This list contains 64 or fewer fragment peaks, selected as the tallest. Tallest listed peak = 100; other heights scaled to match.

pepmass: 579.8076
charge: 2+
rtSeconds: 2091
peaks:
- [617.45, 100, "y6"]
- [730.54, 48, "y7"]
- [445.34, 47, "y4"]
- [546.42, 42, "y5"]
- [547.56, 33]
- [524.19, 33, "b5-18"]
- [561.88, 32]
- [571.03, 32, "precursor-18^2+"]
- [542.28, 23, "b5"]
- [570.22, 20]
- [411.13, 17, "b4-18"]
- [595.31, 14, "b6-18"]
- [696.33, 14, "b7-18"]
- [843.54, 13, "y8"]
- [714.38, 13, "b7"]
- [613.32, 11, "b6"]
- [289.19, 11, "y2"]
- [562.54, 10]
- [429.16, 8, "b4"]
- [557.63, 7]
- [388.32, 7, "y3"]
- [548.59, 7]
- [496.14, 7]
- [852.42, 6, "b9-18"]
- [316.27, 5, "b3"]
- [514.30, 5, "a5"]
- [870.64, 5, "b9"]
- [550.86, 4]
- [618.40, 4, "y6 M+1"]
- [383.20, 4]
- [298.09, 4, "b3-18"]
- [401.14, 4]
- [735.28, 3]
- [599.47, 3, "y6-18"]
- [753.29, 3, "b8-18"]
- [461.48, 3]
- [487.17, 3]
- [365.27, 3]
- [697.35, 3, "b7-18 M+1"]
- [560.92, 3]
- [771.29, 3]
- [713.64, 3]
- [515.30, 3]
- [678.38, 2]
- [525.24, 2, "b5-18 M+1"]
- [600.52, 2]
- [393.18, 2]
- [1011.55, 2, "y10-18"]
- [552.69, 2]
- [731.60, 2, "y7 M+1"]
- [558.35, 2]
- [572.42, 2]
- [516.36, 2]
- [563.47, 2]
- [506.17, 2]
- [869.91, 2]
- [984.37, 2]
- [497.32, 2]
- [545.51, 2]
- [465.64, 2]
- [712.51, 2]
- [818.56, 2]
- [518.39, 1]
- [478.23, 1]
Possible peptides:
1) EGEIIATGVNR, 99%
Mods: none | Theoretical neutral mass: 1157.6041 Da | Share of listed intensity explained: 72% | Bond coverage: 7 of 10 | Protein match: Cytidine/deoxycytidylate deaminase (guaD, A0A0P0FBN9)

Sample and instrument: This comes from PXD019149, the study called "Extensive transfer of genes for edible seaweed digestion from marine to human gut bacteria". The sample derives from Bacteroides thetaiotaomicron. Bacteroides thetaiotaomicron strain 3731 was grown on seaweed-derived carrageenan or galactose as the sole carbon source, in triplicate. Soluble, secreted and membrane proteomes were enriched and analysed by LC-MS/MS to find proteins used in seaweed polysaccharide degradation. Peptides were produced with trypsin as the protease. MS instrument: LTQ Orbitrap Classic | fragmentation: CID. Fragment masses are of low resolution, good to about 0.5 m/z.